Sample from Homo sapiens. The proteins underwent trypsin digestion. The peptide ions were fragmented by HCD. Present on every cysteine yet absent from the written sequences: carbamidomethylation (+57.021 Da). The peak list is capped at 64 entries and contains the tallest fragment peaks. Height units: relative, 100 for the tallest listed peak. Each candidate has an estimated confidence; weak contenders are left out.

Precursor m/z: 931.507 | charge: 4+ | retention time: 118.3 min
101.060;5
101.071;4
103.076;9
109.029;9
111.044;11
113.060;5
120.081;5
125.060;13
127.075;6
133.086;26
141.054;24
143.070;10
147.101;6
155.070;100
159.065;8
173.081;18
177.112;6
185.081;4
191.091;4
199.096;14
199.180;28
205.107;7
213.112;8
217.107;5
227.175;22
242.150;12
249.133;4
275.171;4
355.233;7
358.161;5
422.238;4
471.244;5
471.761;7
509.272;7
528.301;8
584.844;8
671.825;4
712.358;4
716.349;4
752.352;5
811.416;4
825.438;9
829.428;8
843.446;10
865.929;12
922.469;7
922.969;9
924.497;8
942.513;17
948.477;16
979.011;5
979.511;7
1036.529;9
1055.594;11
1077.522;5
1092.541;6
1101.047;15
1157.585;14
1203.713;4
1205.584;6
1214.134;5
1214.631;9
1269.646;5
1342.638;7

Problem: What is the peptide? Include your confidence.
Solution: IIASEETVVLLQLLEDILFQLHQEPVNESFQK
Confidence: 99%
Competing matches: -

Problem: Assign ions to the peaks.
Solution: y2 +QK (275.171), y3 +F (422.238), y4 +S (509.272), y6 +NE (752.352), y8 +PV (948.477), y9 +E (1077.522), y10 +Q (1205.584), y11 +H (1342.638), y11++ (671.825), y14++ +FQL (865.929), y15++ +L (922.469), y16++ +I (979.011), y17++ +D (1036.529), y18++ +E (1101.047), y19++ +L (1157.585), y20++ +L (1214.134), b2 +II (227.175), b8 (843.446), b9 +V (942.513), b10 +L (1055.594), y18-NH3++ (1092.541), y21-NH3++ (1269.646), b8-H2O (825.438), b9-H2O (924.497), a2 (199.180), internal-LLQ (355.233), internal-LED (358.161), internal-LLED (471.244), imm(Q) (101.071), imm(F) (120.081), y15++ isotope (922.969), y16++ isotope (979.511), y20++ isotope (1214.631)

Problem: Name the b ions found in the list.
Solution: b2, b8, b9 and b10.

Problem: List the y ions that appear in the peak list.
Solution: y2, y3, y4, y6, y8, y9, y10, y11, y14, y15, y16, y17, y18, y19 and y20.